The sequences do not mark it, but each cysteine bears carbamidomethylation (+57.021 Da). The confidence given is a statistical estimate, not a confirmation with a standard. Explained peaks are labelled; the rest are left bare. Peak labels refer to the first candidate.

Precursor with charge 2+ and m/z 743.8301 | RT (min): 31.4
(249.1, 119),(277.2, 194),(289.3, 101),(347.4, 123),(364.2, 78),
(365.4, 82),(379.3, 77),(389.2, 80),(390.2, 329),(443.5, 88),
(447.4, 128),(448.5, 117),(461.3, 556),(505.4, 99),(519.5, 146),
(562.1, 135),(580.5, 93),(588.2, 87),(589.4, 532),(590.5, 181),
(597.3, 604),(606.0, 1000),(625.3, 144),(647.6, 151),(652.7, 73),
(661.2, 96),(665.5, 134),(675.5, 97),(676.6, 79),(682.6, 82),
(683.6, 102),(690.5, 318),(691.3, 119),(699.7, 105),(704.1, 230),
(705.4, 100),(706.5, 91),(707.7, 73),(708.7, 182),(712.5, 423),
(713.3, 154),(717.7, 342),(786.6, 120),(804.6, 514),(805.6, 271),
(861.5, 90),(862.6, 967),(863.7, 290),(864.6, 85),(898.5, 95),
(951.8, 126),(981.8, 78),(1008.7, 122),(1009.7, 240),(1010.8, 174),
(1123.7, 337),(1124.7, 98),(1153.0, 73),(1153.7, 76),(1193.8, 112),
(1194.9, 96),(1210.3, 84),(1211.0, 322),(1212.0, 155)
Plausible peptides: unknown
Measured neutral mass: 1485.646 Da

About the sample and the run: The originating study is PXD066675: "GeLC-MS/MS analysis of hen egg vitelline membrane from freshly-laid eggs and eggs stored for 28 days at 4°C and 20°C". The sample comes from Gallus gallus. The study asks how the proteome of the hen egg vitelline membrane changes during 28 days of egg storage at 4 °C and at 20 °C. Membranes from freshly laid eggs and from stored eggs were pooled (six pools of four eggs per condition) and analysed by label-free GeLC-MS/MS in technical triplicate. Conditions of this sample: strain: Lohmann Tradition laying hens; material: egg vitelline membrane; time: 28 days storage; treatment: storage at 20 °C. Digestion protease: trypsin. Instrument | LTQ Orbitrap Velos. Fragment m/z values are accurate only to about 0.5.